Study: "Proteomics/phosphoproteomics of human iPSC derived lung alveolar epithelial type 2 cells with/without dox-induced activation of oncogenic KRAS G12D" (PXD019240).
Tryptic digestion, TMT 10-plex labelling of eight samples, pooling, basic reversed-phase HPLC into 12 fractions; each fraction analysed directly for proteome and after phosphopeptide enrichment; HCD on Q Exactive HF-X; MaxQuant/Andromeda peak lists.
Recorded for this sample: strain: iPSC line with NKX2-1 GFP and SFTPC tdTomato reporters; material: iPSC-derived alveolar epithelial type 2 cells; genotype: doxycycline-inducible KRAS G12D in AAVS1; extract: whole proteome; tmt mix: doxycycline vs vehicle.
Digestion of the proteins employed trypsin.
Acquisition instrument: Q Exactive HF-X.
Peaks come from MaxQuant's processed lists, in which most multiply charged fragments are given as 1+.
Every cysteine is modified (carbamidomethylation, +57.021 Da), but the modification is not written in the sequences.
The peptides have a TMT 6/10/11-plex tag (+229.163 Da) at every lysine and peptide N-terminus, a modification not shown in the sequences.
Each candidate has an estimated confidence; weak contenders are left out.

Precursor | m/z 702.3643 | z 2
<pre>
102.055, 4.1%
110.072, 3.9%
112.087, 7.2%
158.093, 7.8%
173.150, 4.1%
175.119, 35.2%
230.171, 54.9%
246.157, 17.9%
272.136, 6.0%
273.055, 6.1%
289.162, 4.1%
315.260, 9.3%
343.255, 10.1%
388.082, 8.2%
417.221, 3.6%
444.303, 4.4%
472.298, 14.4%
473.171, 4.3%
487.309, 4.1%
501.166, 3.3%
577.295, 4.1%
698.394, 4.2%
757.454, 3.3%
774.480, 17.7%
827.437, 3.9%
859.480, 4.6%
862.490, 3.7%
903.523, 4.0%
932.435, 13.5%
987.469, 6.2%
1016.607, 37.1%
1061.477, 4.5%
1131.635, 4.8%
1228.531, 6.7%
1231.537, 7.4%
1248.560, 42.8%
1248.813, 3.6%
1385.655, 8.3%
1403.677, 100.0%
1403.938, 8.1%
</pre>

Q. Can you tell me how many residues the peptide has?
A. The peptide has 10 residues.

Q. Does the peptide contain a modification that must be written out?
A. No, none.

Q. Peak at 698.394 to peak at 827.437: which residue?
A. With a residue mass of 129.043, glutamate (E) matches the gap of 129.043.

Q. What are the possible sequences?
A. IEPEETTEAR
Reliability: very high

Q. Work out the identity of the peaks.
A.
m/z 230.171: tag ion
m/z 175.119: y1
m/z 246.157: y2
m/z 472.298: b2
m/z 932.435: y8
m/z 343.255: b1
m/z 315.260: a1
m/z 158.093: y1-NH3
m/z 112.087: R-NH3 immonium
m/z 1061.477: y9
m/z 444.303: a2
m/z 698.394: b4
m/z 102.055: E immonium
m/z 577.295: y5
m/z 827.437: b5

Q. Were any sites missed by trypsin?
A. None.

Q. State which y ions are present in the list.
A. y1, y2, y5, y8 and y9.